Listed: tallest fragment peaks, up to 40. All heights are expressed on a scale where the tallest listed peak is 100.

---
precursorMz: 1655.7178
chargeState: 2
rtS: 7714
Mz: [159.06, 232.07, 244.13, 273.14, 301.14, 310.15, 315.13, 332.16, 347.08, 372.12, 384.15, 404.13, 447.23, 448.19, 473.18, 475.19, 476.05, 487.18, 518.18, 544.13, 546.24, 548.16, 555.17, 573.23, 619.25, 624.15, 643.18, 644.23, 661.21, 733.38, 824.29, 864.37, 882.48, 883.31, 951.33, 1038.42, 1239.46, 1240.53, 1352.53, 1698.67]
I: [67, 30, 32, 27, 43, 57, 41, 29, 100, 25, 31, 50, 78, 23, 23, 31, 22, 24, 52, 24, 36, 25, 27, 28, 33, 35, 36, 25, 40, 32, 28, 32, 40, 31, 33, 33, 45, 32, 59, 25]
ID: AGWC(+57.02)ADYNEPTSFLNTMLSNSSMNTAHYK - 0.99
Mods: carbamidomethylation on C4
Calculated mass: 3309.4165 Da
Precursor error: +1.4 ppm
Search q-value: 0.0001
Taxon: Escherichia coli
Observed mass: 3309.421 Da
Fragment annotation:
mz,ion
310.15,y2
447.23,y3
518.18,y4
619.25,y5
733.38,y6
864.37,y7
951.33,y8
1038.42,y9
1239.46,y11
1698.67,y15
315.13,b3
475.19,b4
546.24,b5
661.21,b6
824.29,b7
643.18,b6-H2O
1352.53,b12 or y12
159.06,imm W
448.19,y3 isotope
1240.53,y11 isotope

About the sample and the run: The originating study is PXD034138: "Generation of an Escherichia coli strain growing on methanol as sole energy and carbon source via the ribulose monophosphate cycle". In terms of species, the sample is from Escherichia coli. Conditions of this sample: material: cells. Enzymatic digestion was performed using trypsin. MS used: Orbitrap Fusion Lumos. Fragment masses are of low resolution, good to about 0.5 m/z.